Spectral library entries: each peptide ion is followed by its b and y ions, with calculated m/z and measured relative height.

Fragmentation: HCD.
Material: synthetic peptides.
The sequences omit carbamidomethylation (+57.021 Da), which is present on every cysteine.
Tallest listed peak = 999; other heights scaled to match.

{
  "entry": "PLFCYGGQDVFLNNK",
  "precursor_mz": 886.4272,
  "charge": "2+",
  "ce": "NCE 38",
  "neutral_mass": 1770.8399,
  "peaks": [[147.113, 299, "y1"], [211.144, 999, "b2"], [261.156, 341, "y2"], [358.213, 249, "b3"], [375.199, 260, "y3"], [488.283, 161, "y4"], [518.243, 165, "b4"], [635.351, 263, "y5"], [734.420, 100, "y6"], [1038.435, 143, "b9"], [1091.548, 137, "y10"]]
}

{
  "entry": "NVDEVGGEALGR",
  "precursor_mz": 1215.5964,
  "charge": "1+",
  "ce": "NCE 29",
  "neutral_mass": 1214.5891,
  "peaks": [[175.119, 122, "y1"], [214.119, 12, "b2"], [232.140, 34, "y2"], [329.146, 12, "b3"], [345.224, 39, "y3"], [416.262, 256, "y4"], [458.188, 70, "b4"], [545.304, 22, "y5"], [557.257, 29, "b5"], [602.326, 37, "y6"], [614.278, 15, "b6"], [659.347, 60, "y7"], [758.416, 293, "y8"], [800.342, 65, "b8"], [871.379, 74, "b9"], [887.458, 999, "y9"], [984.463, 57, "b10"], [1002.485, 49, "y10"], [1041.485, 18, "b11"], [1101.553, 15, "y11"]]
}

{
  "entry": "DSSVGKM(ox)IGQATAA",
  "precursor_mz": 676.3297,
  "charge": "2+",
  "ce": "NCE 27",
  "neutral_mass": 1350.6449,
  "peaks": [[161.092, 493, "y2"], [203.066, 130, "b2"], [262.140, 397, "y3"], [290.098, 247, "b3"], [333.177, 156, "y4"], [389.167, 184, "b4"], [446.216, 79, "b9++"], [461.235, 46, "y5"], [510.245, 999, "b10++"], [518.257, 100, "y6"], [531.784, 195, "y11++"], [545.763, 861, "b11++"], [574.283, 194, "b6"], [575.300, 74, "y12++"], [596.287, 640, "b12++"], [631.806, 305, "b13++"], [721.319, 175, "b7"], [834.403, 516, "b8"], [891.424, 290, "b9"], [906.471, 63, "y9"], [963.493, 437, "y10"], [1019.483, 335, "b10"], [1062.561, 58, "y11"], [1090.520, 265, "b11"], [1191.567, 87, "b12"]]
}

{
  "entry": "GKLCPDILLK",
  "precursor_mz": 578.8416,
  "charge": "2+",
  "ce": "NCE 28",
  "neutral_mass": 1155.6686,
  "peaks": [[147.113, 313, "y1"], [186.124, 753, "b2"], [260.197, 255, "y2"], [299.208, 314, "b3"], [349.726, 6, "y6++"], [373.281, 129, "y3"], [392.705, 18, "b7++"], [429.741, 39, "y7++"], [449.247, 41, "b8++"], [459.238, 279, "b4"], [486.283, 46, "y8++"], [486.365, 207, "y4"], [505.789, 14, "b9++"], [550.331, 160, "y9++"], [601.392, 38, "y5"], [671.318, 149, "b6"], [698.445, 999, "y6"], [784.402, 214, "b7"], [858.475, 854, "y7"], [897.486, 326, "b8"], [971.559, 968, "y8"], [1010.570, 210, "b9"]]
}

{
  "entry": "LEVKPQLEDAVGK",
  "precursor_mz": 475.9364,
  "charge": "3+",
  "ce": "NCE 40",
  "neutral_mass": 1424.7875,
  "peaks": [[147.113, 763, "y1"], [152.105, 46, "y3++"], [204.134, 999, "y2"], [243.134, 411, "b2"], [303.203, 291, "y3"], [374.240, 252, "y4"], [478.756, 403, "y9++"], [489.267, 258, "y5"], [542.803, 151, "y10++"], [618.309, 170, "y6"], [695.409, 62, "b6"], [731.393, 323, "y7"], [859.452, 110, "y8"], [956.505, 579, "y9"]]
}

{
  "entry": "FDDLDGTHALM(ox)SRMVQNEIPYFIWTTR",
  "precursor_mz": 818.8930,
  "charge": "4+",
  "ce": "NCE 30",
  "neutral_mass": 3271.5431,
  "peaks": [[175.119, 56, "y1"], [263.103, 89, "b2"], [276.167, 18, "y2"], [338.692, 10, "y5++"], [377.214, 92, "y3"], [378.130, 77, "b3"], [491.214, 13, "b4"], [542.285, 293, "y8++"], [563.294, 270, "y4"], [598.827, 15, "y9++"], [606.241, 35, "b5"], [611.947, 10, "b16+++"], [649.961, 28, "b17+++"], [676.378, 202, "y5"], [692.975, 79, "b18+++"], [823.446, 334, "y6"], [853.387, 51, "b15++"], [901.369, 45, "b8"], [917.417, 116, "b16++"], [972.406, 30, "b9"], [974.438, 196, "b17++"], [986.509, 144, "y7"], [1038.959, 539, "b18++"], [1042.499, 31, "y26+++"], [1083.562, 999, "y8"], [1095.501, 164, "b19++"], [1196.646, 26, "y9"]]
}